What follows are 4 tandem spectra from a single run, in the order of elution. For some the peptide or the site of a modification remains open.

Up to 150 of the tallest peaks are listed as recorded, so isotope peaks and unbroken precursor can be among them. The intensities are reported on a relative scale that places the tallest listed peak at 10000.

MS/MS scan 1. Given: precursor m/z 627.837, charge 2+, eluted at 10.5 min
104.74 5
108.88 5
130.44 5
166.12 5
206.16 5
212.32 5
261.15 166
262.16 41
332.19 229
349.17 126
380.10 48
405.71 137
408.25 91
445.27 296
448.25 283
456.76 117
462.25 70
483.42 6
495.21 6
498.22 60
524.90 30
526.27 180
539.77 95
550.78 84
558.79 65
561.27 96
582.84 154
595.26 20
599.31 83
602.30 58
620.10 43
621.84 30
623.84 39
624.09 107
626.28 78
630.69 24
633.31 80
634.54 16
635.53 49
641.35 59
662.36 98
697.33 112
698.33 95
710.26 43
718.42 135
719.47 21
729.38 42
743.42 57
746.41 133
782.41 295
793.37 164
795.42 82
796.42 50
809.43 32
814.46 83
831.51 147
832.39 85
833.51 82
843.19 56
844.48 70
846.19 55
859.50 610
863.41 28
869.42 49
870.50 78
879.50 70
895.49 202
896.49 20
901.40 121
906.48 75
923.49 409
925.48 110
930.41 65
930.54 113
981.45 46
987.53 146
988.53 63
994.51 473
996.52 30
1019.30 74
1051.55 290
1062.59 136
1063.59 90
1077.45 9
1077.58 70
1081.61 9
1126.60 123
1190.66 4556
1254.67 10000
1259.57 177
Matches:
  RM[Oxidation]GHAGAIIAGGK - 0.90
Source protein: Succinate--CoA ligase [ADP/GDP-forming] subunit alpha, mitochondrial (SUCLG1, P53597)
Protein positions: 296-308
Observed mass: 1253.659 Da
Assignments: y3 at 261.15, y4 at 332.19, b8 2+ at 405.71, y5 at 445.27, b4 at 498.22, b11 2+ at 526.27, b7 at 697.33, b7 isotope at 698.33, b8-NH3 at 793.37, a9 at 895.49, a9 isotope at 896.49, b9 at 923.49, b10 at 994.51, b11 at 1051.55, parent at 1254.67

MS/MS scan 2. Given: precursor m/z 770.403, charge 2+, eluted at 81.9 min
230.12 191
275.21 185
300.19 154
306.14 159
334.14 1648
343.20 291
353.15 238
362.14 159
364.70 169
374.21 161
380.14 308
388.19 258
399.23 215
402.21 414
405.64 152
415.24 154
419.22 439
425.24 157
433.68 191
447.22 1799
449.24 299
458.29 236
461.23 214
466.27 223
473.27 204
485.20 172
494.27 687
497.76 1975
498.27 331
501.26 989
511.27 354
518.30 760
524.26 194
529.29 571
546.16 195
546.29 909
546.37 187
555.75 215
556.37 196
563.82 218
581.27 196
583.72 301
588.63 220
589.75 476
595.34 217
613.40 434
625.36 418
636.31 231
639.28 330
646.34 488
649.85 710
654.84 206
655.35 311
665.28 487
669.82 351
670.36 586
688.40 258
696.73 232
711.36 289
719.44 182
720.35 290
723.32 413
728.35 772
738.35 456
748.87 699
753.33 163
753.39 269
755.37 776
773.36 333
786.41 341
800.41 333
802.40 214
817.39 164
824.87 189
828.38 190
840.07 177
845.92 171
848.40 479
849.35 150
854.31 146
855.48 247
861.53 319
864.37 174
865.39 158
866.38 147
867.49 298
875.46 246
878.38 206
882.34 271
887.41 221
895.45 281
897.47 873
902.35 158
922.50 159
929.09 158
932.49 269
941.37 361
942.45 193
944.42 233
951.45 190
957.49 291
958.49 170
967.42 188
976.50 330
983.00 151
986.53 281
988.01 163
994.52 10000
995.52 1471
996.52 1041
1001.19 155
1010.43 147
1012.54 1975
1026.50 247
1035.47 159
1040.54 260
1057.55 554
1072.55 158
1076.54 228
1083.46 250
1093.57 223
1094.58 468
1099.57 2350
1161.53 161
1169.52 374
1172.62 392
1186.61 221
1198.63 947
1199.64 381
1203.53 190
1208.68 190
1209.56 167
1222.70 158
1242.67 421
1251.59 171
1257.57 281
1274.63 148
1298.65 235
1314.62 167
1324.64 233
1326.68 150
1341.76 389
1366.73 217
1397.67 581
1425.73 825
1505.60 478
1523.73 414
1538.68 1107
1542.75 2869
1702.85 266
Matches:
  AFDLVPPEAVPEQK - 0.90
Source protein: Phosphopentomutase (PGM2, Q96G03)
Protein positions: 269-282
Observed mass: 1538.791 Da
Assignments: a3 at 306.14, b3 at 334.14, b4 at 447.22, y8 2+ at 449.24, y9 2+ at 497.76, y4 at 501.26, b5 at 546.29, y11-NH3 2+ at 595.34, y7 at 800.41, y8 at 897.47, y9-H2O at 976.50, y9 at 994.52, y9 isotope at 995.52, y9 2nd isotope at 996.52, y10-NH3 at 1076.54, y10 at 1093.57

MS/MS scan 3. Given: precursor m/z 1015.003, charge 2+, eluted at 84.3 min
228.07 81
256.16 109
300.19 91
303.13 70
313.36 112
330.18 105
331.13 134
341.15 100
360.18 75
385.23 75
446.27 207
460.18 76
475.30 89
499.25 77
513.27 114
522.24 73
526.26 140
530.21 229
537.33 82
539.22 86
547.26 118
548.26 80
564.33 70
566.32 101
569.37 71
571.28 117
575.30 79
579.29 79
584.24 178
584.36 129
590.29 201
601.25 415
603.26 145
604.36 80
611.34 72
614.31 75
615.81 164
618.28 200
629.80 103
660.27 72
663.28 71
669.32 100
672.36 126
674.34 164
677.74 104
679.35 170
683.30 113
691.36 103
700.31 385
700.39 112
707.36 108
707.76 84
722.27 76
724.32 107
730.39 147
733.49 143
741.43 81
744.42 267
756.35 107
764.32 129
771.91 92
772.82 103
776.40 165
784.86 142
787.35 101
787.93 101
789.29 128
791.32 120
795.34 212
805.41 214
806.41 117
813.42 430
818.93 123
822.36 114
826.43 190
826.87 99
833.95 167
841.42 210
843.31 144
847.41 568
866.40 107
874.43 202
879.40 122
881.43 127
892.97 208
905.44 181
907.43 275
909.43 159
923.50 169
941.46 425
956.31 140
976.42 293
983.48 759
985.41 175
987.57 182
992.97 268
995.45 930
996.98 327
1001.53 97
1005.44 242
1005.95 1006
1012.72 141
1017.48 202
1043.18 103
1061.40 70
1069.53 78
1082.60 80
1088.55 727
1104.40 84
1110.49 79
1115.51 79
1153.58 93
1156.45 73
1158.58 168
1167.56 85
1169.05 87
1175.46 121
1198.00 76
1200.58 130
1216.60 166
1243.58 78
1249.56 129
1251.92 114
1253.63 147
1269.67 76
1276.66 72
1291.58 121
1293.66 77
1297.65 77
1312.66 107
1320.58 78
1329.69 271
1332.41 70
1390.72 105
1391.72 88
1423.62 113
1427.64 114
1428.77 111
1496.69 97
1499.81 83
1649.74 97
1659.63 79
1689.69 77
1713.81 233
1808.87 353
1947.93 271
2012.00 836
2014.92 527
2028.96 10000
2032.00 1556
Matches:
  NSEAQAVIQGALNASETTPK - 0.90
Source protein: Neuron navigator 1 (NAV1, Q8NEY1)
Protein positions: 1153-1172
Observed mass: 2027.991 Da
Assignments: a3 at 303.13, b3 at 331.13, b5 at 530.21, y5 at 575.30, b6-NH3 at 584.24, b6 at 601.25, b7-NH3 at 683.30, b7 at 700.31, y16-H2O 2+ at 805.41, b8 at 813.42, y8 at 847.41, b9 at 941.46, b11 at 1069.53, y11 at 1088.55, y12 at 1216.60, y13-NH3 at 1312.66, y13 at 1329.69, y14 at 1428.77, y15 at 1499.81

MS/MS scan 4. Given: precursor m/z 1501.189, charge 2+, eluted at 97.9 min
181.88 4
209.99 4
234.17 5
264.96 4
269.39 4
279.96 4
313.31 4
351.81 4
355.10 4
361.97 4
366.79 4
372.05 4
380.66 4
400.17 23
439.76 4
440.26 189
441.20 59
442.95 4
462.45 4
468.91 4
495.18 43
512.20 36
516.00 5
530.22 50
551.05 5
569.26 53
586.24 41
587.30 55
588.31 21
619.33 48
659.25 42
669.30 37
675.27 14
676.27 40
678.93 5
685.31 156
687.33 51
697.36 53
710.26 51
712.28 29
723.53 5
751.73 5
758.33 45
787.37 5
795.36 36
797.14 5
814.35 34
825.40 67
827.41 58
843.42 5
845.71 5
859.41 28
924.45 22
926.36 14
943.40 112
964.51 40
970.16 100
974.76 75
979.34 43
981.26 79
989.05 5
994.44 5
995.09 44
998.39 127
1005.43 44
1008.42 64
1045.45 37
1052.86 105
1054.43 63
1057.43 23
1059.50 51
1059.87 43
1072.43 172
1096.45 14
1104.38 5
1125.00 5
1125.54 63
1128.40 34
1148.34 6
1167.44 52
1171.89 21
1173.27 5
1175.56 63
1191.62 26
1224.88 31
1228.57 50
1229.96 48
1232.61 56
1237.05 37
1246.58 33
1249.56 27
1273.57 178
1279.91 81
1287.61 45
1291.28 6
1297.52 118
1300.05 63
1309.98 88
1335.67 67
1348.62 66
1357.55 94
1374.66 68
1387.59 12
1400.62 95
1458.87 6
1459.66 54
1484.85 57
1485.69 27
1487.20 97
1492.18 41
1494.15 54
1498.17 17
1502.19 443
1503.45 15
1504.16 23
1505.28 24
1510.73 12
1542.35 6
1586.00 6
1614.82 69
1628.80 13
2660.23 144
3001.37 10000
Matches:
  DQGEVGVEEEPFALGAEASNFQQEPAPR - 0.60
Observed mass: 3000.363 Da
Assignments: y4 at 440.26, b5-NH3 at 512.20, b6 at 586.24, b7 at 685.31, y6 at 697.36, b8 at 814.35, y16 2+ at 843.42, b9-NH3 at 926.36, b9 at 943.40, b10-H2O at 1054.43, b10 at 1072.43, y23-NH3 2+ at 1228.57, b13 at 1387.59, parent-H2O 2+ at 1492.18, parent at 3001.37

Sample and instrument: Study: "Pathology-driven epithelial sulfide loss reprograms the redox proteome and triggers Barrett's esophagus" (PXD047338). The biological source of the sample is Homo sapiens. Conditions of this sample: material: esophageal biopsy. The digesting enzyme was trypsin. Source instrument: timsTOF Pro 2.